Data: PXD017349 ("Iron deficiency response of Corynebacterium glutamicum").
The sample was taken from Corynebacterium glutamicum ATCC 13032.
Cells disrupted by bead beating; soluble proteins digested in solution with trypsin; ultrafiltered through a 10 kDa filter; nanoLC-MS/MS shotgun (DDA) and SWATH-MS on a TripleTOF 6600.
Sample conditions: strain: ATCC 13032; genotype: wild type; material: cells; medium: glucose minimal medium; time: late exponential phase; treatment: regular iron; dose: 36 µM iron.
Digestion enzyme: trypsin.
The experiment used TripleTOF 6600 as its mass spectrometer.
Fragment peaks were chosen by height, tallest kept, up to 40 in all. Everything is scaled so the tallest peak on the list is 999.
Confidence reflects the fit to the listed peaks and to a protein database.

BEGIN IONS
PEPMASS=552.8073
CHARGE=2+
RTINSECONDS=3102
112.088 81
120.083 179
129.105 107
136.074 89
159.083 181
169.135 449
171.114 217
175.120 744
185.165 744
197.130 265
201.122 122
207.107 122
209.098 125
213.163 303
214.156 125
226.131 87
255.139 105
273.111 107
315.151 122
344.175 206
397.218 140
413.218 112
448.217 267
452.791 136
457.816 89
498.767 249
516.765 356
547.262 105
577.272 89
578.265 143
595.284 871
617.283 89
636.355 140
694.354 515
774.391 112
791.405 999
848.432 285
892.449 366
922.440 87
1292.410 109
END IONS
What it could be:
1. LVTPVFSADR	confident
Precursor error: +2.3 ppm
Protein match: 3-oxoacyl-(Acyl-carrier-protein) synthase (Cgl0836, Q8NS46)
Residues the ladder does not order: L1-V2, S7-D9
Peak assignments:
112.088  Imm-R-NH3
120.083  Imm-F
169.135  internal PV-CO
175.120  y1
185.165  a2
197.130  internal PV
201.122  internal VT
213.163  b2
448.217  y4
577.272  y5-H2O
578.265  y5-NH3
595.284  y5
694.354  y6
774.391  y7-NH3
791.405  y7
892.449  y8